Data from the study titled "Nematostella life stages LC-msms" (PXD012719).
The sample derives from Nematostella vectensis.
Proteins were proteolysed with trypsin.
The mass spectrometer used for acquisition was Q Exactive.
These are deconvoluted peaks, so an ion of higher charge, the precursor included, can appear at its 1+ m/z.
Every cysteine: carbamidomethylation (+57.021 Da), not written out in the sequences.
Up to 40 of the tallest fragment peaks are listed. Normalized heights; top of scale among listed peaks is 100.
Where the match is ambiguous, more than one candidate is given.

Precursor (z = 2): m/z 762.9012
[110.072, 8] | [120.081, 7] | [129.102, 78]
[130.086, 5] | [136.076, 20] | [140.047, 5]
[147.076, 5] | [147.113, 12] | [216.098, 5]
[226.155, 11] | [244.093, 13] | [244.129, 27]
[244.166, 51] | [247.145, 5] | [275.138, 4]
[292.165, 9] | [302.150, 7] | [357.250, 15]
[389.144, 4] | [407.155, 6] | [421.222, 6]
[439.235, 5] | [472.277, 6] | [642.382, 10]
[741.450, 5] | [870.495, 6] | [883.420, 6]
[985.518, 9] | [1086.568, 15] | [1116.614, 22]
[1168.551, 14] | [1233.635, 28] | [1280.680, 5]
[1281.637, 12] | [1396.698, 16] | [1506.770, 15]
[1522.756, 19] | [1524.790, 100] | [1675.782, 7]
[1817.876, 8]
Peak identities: {"147.113": "y1", "244.166": "y2", "357.250": "y3", "472.277": "y4", "642.382": "y6", "741.450": "y7", "870.495": "y8", "985.518": "y9", "1086.568": "y10", "1233.635": "y11", "1396.698": "y12", "292.165": "b2", "439.235": "b3", "883.420": "b7", "1168.551": "b10", "1281.637": "b11", "129.102": "y1-H2O", "130.086": "y1-NH3", "226.155": "y2-H2O", "275.138": "b2-NH3", "421.222": "b3-H2O", "1524.790": "prec", "120.081": "immonium F", "136.076": "immonium Y"}
Top hit: KYFTDEVGIDLPK
Estimated probability: 0.99
Runners-up: none
Modified residues: none | Molecular formula: C71H109N15O22 | Precursor mass error: +0.5 ppm | Backbone bonds with an ion: 11 of 12 | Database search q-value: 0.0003 | Measured neutral mass: 1523.788 Da | Stretches of unproven order: G8-I9